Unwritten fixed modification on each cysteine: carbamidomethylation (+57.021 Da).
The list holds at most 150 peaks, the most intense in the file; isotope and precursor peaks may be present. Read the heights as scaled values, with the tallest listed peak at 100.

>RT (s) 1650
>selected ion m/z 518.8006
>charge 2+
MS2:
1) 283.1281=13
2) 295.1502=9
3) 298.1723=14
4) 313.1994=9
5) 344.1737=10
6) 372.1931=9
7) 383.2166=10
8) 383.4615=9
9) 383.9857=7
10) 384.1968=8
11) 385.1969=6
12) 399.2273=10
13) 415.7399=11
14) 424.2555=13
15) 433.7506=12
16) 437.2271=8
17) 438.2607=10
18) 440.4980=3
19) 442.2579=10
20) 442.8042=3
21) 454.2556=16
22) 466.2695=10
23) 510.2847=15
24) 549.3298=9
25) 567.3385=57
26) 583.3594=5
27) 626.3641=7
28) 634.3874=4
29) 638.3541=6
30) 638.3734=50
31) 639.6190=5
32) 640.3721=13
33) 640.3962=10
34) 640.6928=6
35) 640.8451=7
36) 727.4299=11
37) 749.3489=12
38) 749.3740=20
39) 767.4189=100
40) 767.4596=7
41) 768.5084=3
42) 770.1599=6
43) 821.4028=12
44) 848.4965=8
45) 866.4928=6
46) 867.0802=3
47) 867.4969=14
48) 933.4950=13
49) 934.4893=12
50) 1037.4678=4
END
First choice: GLVEALAAHR [0.99]
PTMs: none
Molecular formula: C45H77N15O13
Mass error: +4.0 ppm
Bond coverage: 6 of 9
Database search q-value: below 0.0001
From protein: Serine/threonine protein kinase (BruAb1_1407, Q57C97)
Organism: Brucella abortus
Stretches of unproven order: G1-L2, A8-R10
Peaks accounted for: 383.2166 -> y3+, 454.2556 -> y4+, 567.3385 -> y5+, 638.3734 -> y6+, 767.4189 -> y7+, 866.4928 -> y8+, 433.7506 -> y8++, 399.2273 -> b4+, 295.1502 -> y2-NH3+, 437.2271 -> y4-NH3+, 510.2847 -> parent-NH3++

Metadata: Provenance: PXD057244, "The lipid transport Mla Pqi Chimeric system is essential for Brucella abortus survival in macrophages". The sample material stems from Brucella abortus. The sample was digested using trypsin. Measured on timsTOF Pro.